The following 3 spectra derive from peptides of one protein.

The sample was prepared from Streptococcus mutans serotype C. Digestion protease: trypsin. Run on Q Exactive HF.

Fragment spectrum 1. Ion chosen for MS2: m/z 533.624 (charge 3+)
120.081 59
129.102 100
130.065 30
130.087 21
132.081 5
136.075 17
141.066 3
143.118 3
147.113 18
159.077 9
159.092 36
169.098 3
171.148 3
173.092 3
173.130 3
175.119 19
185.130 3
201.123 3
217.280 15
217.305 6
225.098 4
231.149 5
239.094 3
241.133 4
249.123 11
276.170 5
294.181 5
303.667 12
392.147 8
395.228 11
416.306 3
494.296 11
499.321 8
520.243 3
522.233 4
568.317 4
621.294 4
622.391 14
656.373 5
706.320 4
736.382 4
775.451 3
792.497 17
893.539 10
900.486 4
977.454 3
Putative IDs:
1. KFEDWTGIKVTFK 0.99
What each peak is: 129.102 is y1-H2O+, 120.081 is imm F, 159.092 is imm W, 130.087 is y1-NH3+, 147.113 is y1+, 792.497 is y7+, 622.391 is y5+, 249.123 is internal TF, 395.228 is y3+, 494.296 is y4+, 893.539 is y8+, 159.077 is internal TG, 392.147 is internal FED, 294.181 is y2+, 276.170 is b2+, 706.320 is b5+, 520.243 is b4+, 141.066 is internal TG-H2O, 201.123 is internal VT, 173.130 is internal VT-CO

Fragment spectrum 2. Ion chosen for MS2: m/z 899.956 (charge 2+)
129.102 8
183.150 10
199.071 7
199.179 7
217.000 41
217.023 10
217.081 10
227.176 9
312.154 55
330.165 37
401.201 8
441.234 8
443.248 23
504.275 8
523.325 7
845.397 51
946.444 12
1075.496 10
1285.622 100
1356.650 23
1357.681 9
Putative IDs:
1. DTLLAPIETPEDQQTK 0.99
What each peak is: 1285.622 is y11+, 312.154 is b3-H2O+, 845.397 is y7+, 330.165 is b3+, 1356.650 is y12+, 443.248 is b4+, 946.444 is y8+, 217.081 is b2+, 1075.496 is y9+, 227.176 is internal LL, 504.275 is y4+, 129.102 is y1-H2O+, 441.234 is internal PIET, 199.071 is b2-H2O+, 199.179 is internal LL-CO

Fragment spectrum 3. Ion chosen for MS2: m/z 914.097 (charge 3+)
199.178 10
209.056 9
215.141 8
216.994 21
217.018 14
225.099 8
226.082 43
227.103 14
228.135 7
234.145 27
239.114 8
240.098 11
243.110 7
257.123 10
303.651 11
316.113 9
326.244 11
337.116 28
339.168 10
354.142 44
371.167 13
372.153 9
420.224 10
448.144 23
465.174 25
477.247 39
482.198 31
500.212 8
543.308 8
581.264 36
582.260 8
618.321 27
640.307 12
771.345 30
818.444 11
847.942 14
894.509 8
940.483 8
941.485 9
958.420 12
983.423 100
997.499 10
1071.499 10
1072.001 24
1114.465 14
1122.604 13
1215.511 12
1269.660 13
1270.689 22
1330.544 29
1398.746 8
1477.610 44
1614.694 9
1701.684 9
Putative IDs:
1. ENQQVLLLTSHFDTMPDMYGWSK 0.99
What each peak is: 983.423 is y8+, 1477.610 is y12+, 354.142 is b3-H2O+, 226.082 is b2-H2O+, 477.247 is y4+, 581.264 is b5-H2O+, 482.198 is b4-H2O+, 771.345 is y6+, 1330.544 is y11+, 234.145 is y2+, 1072.001 is y18++ M+1, 1114.465 is y9+, 371.167 is internal NQQ, 958.420 is y16++, 640.307 is y5+, 1215.511 is y10+, 326.244 is internal VLL, 1071.499 is y18++, 420.224 is y3+, 257.123 is internal QQ, 1614.694 is y13+, 372.153 is b3+, 1701.684 is y14+, 225.099 is internal SH, 500.212 is b4+, 582.260 is b5-NH3+, 228.135 is internal QV, 243.110 is internal NQ

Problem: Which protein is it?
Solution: Penicillin-binding protein PBP2X (pbp2x, A0AAX1K0V7).

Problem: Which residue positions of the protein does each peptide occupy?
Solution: DTLLAPIETPEDQQTK (618-633), ENQQVLLLTSHFDTMPDMYGWSK (680-702), KFEDWTGIKVTFK (707-719).

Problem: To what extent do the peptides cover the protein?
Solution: Residues covered: 52; residues in the protein: 749; coverage: 7%.